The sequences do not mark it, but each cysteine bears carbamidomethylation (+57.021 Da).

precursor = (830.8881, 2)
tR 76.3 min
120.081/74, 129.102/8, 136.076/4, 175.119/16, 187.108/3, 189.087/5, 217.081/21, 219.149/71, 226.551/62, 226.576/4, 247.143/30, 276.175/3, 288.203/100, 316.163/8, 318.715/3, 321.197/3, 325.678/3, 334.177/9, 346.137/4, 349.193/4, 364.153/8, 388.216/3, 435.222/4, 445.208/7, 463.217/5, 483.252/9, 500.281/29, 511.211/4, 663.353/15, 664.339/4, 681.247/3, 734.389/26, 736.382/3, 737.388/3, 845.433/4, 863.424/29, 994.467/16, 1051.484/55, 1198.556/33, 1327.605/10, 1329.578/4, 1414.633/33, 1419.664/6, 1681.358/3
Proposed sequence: FVSEFGMEAYPDIR
Reliability: 0.99
Competing matches: -
Modified residues: none; Molecular formula: C76H109N17O23S; Mass error: +0.8 ppm; Share of listed intensity explained: 83%; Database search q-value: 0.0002; Order not shown by the fragments: F1-V2, P11-D12
Explained peaks: 120.08 (immonium F), 136.08 (immonium Y), 175.12 (y1), 187.11 (internal VS), 189.09 (internal SE-CO), 217.08 (internal SE), 219.15 (a2), 247.14 (b2), 288.20 (y2), 316.16 (b3-H2O), 334.18 (b3), 346.14 (internal SEF-H2O), 364.15 (internal SEF), 435.22 (a4), 445.21 (b4-H2O), 463.22 (b4), 483.25 (y4-NH3), 500.28 (y4), 663.35 (y5), 734.39 (y6), 863.42 (y7), 994.47 (y8), 1051.48 (y9), 1198.56 (y10), 1327.61 (y11), 1414.63 (y12)

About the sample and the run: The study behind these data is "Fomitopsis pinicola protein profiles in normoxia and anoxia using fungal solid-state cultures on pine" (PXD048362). Species: Fomitopsis pinicola. Enzymatic digestion was performed using trypsin. These spectra were measured on Orbitrap Exploris 480.